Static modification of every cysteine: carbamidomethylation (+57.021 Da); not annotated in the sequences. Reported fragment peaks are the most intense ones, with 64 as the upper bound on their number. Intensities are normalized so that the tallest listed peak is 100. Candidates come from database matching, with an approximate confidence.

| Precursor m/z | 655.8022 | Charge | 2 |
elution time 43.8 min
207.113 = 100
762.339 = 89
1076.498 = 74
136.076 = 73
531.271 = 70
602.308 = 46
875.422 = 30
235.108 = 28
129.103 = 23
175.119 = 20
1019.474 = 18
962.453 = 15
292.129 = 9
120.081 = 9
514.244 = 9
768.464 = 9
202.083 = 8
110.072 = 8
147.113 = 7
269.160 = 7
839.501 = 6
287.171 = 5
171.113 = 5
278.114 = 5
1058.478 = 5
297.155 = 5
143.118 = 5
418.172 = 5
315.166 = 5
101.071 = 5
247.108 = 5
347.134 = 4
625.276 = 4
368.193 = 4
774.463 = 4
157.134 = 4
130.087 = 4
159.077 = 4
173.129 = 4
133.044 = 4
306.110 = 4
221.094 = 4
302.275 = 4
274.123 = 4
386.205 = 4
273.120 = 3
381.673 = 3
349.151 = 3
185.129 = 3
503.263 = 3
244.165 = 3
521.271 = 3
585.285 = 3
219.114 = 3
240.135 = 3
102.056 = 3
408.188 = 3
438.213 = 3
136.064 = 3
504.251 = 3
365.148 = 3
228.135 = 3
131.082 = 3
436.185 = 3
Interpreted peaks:
133.044,immonium C(cam)
136.076,immonium Y
175.119,y1
202.083,internal GGS
207.113,a2
221.094,internal YG
235.108,b2
274.123,internal LC
278.114,internal YGG
292.129,b3
315.166,internal GGSL
349.151,b4
365.148,internal YGGS
381.673,y6²⁺
408.188,a5
418.172,b5-H2O
436.185,b5
438.213,y7²⁺
514.244,y4-NH3
531.271,y4
585.285,y5-NH3
602.308,y5
762.339,y6
875.422,y7
962.453,y8
1019.474,y9
1058.478,y10-H2O
1076.498,y10
Possible peptides:
#1 AYGGSLCAPCVR: 0.99
Elemental formula: C54H87N17O17S2
Calculated monoisotopic mass: 1309.5907 Da
Intensity explained: 78%
Cleavages seen: 8 of 11
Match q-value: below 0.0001
Source protein: Ribosomal protein L34 (Esi_0100_0097, D8LCD1)
Location: 98-109
Species: Ectocarpus siliculosus
Neutral mass: 1309.590 Da

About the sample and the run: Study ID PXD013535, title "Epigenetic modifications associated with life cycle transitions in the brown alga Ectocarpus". Source organism: Ectocarpus siliculosus. Experimental condition: strain: Ec32; material: histones from isolated nuclei; extract: acid-extracted histones, SDS-PAGE gel band, protease digest. The proteins underwent trypsin digestion. MS instrument: Q Exactive HF-X | fragmentation: HCD.